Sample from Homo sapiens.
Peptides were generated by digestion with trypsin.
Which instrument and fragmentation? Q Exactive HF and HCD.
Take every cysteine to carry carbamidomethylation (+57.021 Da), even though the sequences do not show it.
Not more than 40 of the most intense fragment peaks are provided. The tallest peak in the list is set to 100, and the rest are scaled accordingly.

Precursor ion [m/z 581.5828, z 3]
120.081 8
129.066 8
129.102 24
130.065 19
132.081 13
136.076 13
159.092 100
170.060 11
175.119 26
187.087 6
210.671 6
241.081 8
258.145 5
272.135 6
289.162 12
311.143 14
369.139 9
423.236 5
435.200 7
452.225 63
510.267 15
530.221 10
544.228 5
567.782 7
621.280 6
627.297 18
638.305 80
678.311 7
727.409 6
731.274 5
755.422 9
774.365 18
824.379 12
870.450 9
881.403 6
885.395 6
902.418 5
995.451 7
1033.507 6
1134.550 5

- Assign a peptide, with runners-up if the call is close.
  QCSKEDGGGWWYNR (near certain, 99%)

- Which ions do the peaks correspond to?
  136.076: Imm-Y, 159.092: Imm-W, 175.119: y1, 258.145: internal KE, 272.135: y2-NH3, 289.162: y2, 311.143: y4-NH3++, 435.200: y3-NH3, 452.225: y3, 621.280: y4-NH3, 638.305: y4, 824.379: y5, 881.403: y6, 995.451: y8

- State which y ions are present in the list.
  y1, y2, y3, y4, y5, y6 and y8.